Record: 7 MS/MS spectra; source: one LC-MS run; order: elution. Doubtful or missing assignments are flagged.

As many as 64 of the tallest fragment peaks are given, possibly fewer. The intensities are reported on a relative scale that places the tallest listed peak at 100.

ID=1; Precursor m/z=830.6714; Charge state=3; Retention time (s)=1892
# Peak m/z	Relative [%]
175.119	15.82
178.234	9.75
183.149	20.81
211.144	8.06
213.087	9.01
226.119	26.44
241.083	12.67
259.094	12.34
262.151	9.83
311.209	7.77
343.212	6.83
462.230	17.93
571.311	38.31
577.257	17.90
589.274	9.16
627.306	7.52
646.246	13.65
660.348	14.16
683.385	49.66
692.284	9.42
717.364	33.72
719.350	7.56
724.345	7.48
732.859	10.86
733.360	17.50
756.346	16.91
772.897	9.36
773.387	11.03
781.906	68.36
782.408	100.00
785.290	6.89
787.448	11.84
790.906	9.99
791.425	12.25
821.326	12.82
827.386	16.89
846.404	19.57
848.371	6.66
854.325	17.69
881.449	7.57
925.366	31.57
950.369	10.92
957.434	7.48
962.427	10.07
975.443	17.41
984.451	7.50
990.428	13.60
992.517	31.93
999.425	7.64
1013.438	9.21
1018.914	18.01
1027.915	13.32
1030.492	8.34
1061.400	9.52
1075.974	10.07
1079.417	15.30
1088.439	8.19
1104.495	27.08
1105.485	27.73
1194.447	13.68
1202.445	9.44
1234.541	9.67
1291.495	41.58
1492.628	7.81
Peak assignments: b3 (226.119), b8 (627.306), y7 (660.348), y8 (717.364), y9 (846.404), y10-18 (957.434), y10 (975.443), y11 (1104.495)
Top hit: AGPLGGSSY[Phospho]EEEEEEEGGGGGERK
Assignment confidence: 45%
Alternatives: AGPLGGS[Phospho]SYEEEEEEEGGGGGERK, 25%; AGPLGGSS[Phospho]YEEEEEEEGGGGGERK, 20%
Same sequence; the site is what is uncertain.
Precursor neutral mass: 2488.992 Da

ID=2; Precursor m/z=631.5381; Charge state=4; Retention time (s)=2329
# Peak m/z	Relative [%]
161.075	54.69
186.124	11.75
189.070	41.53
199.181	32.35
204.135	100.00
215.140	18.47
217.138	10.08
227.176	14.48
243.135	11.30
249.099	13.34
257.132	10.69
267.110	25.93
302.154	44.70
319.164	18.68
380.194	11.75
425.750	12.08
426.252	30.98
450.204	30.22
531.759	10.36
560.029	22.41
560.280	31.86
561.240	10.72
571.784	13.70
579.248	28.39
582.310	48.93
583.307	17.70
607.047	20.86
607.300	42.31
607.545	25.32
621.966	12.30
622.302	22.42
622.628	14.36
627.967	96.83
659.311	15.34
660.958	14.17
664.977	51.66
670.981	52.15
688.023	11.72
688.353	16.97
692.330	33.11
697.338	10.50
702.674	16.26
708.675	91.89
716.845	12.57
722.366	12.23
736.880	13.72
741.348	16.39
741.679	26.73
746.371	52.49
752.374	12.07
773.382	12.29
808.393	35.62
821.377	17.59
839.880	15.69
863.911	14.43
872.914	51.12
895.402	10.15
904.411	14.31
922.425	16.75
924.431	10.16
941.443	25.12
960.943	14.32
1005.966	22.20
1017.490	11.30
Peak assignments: a2 (161.075), y2-18 (186.124), b2 (189.070), y2 (204.135), b3 (302.154), y3 (319.164), internal-IEH (380.194), y4 (450.204), y10-98^2 (560.280), y5-18 (561.240), y5 (579.248), prec-98^4 (607.047), prec-98^4 M+1 (607.300), prec-98^4 M+2 (607.545), y6 (692.330), y13-98^2 (722.366), b14-98^2 (752.374), y15-98^2 (808.393), y7 (821.377), y16-98^2 (872.914), y8-18 (904.411), y8 (922.425), y17-98^2 (941.443), y18-98^2 (1005.966)
Top hit: GMIIEHEGDRPAS[Phospho]KTEIEMDGK
Assignment confidence: 90%
Alternatives: GMIIEHEGDRPASKT[Phospho]EIEMDGK, 10%
Same sequence; the site is what is uncertain.
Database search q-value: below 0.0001
Precursor neutral mass: 2522.123 Da

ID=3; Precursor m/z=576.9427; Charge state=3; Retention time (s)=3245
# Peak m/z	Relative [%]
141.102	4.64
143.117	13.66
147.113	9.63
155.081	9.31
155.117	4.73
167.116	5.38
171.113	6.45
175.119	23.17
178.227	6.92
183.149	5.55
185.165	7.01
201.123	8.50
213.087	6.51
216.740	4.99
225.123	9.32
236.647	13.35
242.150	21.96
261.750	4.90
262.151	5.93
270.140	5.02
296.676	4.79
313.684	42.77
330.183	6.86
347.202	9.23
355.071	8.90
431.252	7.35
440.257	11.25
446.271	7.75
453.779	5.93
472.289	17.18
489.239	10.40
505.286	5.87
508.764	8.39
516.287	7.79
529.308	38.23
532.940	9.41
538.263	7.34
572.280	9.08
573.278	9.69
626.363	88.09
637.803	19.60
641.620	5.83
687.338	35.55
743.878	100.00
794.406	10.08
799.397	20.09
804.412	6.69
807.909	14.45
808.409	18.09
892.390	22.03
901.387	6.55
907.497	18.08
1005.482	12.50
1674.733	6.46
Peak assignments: y1 (175.119), y4^2 (236.647), y2 (262.151), y6^2 (313.684), y4 (472.289), y5 (529.308), y6 (626.363), b8-98 (892.390), b9-98 (1005.482)
Top hit: LLRS[Phospho]SADS[Phospho]LPGPISR
Assignment confidence: 30%
Alternatives: LLRS[Phospho]S[Phospho]ADSLPGPISR, 30%; LLRSS[Phospho]ADS[Phospho]LPGPISR, 30%
Same sequence; the site is what is uncertain.
Precursor neutral mass: 1727.806 Da

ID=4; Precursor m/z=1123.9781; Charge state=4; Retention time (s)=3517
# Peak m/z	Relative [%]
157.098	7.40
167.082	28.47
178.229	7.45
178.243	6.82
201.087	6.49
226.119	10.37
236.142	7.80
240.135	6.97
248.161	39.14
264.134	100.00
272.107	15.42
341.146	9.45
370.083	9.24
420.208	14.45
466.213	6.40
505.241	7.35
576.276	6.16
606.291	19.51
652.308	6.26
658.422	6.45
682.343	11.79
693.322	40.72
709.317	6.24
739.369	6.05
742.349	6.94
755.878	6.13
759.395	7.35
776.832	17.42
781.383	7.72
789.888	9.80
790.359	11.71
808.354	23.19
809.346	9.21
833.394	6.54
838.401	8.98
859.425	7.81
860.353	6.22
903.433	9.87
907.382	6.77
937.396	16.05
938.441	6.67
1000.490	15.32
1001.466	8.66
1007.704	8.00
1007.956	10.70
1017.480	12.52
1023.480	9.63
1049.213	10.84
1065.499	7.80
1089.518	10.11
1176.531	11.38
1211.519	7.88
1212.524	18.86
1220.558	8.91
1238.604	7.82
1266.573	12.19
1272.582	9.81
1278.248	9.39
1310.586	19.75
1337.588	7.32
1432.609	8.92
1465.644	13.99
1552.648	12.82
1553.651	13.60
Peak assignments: y2 (248.161), b3-98 (272.107), internal-PQD (341.146), b3 (370.083), y4 (420.208), b5-98 (466.213), y5 (606.291), y6 (693.322), y13^2 (776.832), y7 (808.354), y8 (937.396), y10 (1212.524), y35^3 (1310.586), y13 (1552.648), y13 M+1 (1553.651)
Top hit: MAS[Phospho]PPPSGPPSAAHTPFHQS[Phospho]PVEEKSEPQDFQEDSWGDTK
Assignment confidence: 45%
Alternatives: MAS[Phospho]PPPSGPPSAAHT[Phospho]PFHQSPVEEKSEPQDFQEDSWGDTK, 20%; MAS[Phospho]PPPS[Phospho]GPPSAAHTPFHQSPVEEKSEPQDFQEDSWGDTK, 10%; MAS[Phospho]PPPSGPPSAAHTPFHQSPVEEKS[Phospho]EPQDFQEDSWGDTK, 10%
Same sequence; the site is what is uncertain.
Precursor neutral mass: 4491.883 Da

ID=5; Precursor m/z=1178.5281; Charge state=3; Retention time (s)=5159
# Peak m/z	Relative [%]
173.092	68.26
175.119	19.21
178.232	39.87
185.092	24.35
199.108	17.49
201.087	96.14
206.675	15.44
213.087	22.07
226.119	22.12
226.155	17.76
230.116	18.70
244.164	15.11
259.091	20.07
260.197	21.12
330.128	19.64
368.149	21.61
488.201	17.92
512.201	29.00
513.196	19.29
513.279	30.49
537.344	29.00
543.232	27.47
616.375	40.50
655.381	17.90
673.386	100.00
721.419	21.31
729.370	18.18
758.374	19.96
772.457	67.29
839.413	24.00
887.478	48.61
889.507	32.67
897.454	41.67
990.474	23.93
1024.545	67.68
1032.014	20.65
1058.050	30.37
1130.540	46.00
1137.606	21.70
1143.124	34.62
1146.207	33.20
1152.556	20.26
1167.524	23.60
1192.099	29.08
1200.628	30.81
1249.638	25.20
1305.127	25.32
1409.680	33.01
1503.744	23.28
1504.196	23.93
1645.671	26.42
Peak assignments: a2 (173.092), b2 (201.087), y2 (260.197), b3 (330.128), b5 (488.201), y6 (616.375), y7-18 (655.381), y7 (673.386), y8 (772.457), y16-17^2 (839.413), y9 (887.478), y10 (1024.545), y11 (1137.606)
Top hit: AEETGMSSEDDGLPRS[Phospho]PPEMSLLHDVGPGTTIK
Assignment confidence: 40%
Alternatives: AEETGMSS[Phospho]EDDGLPRSPPEMSLLHDVGPGTTIK, 15%; AEETGMSSEDDGLPRSPPEMS[Phospho]LLHDVGPGTTIK, 15%; AEETGMS[Phospho]SEDDGLPRSPPEMSLLHDVGPGTTIK, 15%
Same sequence; the site is what is uncertain.
Precursor neutral mass: 3532.562 Da

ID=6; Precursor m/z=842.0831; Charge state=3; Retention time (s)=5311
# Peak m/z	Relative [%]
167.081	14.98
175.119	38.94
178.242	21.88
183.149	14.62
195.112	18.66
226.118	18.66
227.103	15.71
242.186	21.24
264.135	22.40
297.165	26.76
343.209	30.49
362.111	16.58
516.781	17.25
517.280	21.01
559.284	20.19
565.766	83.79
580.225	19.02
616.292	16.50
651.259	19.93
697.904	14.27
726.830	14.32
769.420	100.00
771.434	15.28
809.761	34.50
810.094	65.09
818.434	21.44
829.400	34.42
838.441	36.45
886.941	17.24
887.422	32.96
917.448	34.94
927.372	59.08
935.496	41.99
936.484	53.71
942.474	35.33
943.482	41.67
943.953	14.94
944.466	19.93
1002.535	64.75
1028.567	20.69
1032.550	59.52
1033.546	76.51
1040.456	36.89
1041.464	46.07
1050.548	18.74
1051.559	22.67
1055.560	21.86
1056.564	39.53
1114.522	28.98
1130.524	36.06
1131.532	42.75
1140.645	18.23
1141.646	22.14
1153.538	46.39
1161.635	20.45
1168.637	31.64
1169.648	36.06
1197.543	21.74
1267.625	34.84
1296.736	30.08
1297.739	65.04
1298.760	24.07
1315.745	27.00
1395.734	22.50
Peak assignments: y1 (175.119), internal-PP (195.112), internal-LK (242.186), b3-98 (297.165), y3 (343.209), internal-PPS[Phospho] (362.111), y10-98^2 (516.781), y10-98^2 M+1 (517.280), y5 (559.284), y10^2 (565.766), b5 (580.225), b6 (651.259), y7 (769.420), b8-98 (829.400), y8-98 (838.441), b8 (927.372), y9-98 (935.496), b9-98 (942.474), b9-98 M+1 (943.482), y10-98 (1032.550), y10-98 M+1 (1033.546), b9 (1040.456), b9 M+1 (1041.464), b10-98 (1055.560), y10 (1130.524), y10 M+1 (1131.532), b10 (1153.538), b11-98 (1168.637), b11-98 M+1 (1169.648), b12-98 (1296.736)
Top hit: RAS[Phospho]GQAFELILKPPS[Phospho]PISEAPR
Assignment confidence: 99%
Precursor neutral mass: 2523.227 Da

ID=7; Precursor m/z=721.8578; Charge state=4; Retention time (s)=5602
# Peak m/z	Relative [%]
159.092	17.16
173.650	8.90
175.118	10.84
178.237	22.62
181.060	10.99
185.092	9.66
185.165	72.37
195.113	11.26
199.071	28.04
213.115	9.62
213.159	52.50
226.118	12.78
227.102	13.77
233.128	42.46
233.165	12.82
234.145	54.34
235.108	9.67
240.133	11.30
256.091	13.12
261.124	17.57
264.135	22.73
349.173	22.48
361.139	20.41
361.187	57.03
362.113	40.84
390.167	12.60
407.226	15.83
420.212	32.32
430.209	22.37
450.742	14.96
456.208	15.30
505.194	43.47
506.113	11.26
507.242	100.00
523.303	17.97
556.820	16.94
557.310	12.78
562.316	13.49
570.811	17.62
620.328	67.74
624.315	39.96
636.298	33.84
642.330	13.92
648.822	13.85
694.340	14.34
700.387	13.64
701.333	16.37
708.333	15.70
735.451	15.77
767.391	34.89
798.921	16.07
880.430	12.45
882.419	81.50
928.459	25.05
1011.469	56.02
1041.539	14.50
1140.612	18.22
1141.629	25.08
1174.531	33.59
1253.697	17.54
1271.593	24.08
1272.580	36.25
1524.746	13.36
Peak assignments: internal-SP (185.092), a2 (185.165), internal-PP (195.113), b2 (213.159), internal-PY-28 (233.128), y2 (234.145), internal-PY (261.124), y3 (349.173), internal-GSES (361.139), internal-S[Phospho]PP (362.113), internal-PYE (390.167), y4 (420.212), internal-PYED (505.194), y5 (507.242), b10^2 (570.811), y6 (620.328), y11^2 (636.298), b7-98 (735.451), y7 (767.391), b15-17^2 (798.921), y8 (882.419), b17-18^2 (928.459), y9 (1011.469), b10 (1140.612), y10 (1174.531), b11 (1253.697), y11 (1271.593)
Top hit: VLSPLRS[Phospho]PPLLGSESPYEDFLSADSK
Assignment confidence: 60%
Alternatives: VLS[Phospho]PLRSPPLLGSESPYEDFLSADSK, 35%
Same sequence; the site is what is uncertain.
Precursor neutral mass: 2883.402 Da

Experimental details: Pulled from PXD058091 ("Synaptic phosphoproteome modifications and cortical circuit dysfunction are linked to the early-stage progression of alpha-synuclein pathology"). Taxonomy: Mus musculus. Experimental condition: strain: C57; material: sensorimotor cortex homogenate; treatment: monomeric alpha-synuclein (control); time: 3 months post-injection; extract: phosphopeptide enrichment (PolyMAC). The peptides come from proteins digested with trypsin. Spectra were acquired by HCD fragmentation; the instrument was Orbitrap Fusion Lumos.